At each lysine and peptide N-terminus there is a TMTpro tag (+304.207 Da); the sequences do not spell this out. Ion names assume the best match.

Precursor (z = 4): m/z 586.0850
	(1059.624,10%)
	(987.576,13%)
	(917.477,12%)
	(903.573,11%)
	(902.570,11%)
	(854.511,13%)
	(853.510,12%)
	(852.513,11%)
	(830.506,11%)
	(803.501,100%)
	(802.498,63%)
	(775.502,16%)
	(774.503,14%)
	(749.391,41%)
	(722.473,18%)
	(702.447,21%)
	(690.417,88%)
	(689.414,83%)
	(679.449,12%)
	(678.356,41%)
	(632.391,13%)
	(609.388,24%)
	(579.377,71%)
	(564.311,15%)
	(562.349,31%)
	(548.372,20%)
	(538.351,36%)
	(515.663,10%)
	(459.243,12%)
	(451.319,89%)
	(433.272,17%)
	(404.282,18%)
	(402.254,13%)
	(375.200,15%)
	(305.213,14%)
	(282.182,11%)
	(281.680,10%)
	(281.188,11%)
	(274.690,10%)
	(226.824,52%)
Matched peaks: 282.182 PAI internal, 305.213 intact tag, 433.272 b2, 451.319 y1, 538.351 y2, 564.311 b3, 609.388 y3, 678.356 b4, 722.473 y4, 749.391 b5, 917.477 b7
Top hit: AGMNAPAIAAYQGVLASK
Assignment confidence: 0.99
Modifications: only the fixed ones
Formula: C92[13C]14H175N23[15N]4O29S
Precursor error: -0.5 ppm
Explained intensity: 29%
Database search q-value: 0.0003
From protein: Adventurous gliding motility protein U (agmU, Q6MPL7)
Taxon: Bdellovibrio bacteriovorus
Order not shown by the fragments: A1-G2, P6-A7, I8-V14
Apparently also in the isolation window: VLDGIVSSVQK (3+, m/z 585.03): 579.377 y2, 632.391 b3, 689.414 b4, 802.498 b5, 852.513 y5

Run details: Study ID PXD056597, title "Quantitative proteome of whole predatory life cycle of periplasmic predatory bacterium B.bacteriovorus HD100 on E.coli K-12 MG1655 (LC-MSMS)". The biological source of the sample is Bdellovibrio bacteriovorus HD100. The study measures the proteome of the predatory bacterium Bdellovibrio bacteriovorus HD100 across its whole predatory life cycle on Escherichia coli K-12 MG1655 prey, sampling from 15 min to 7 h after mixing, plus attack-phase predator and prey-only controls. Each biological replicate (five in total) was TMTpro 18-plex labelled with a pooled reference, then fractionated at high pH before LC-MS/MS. The sample was digested using trypsin. Measurements were performed with Orbitrap Fusion Lumos as the instrument.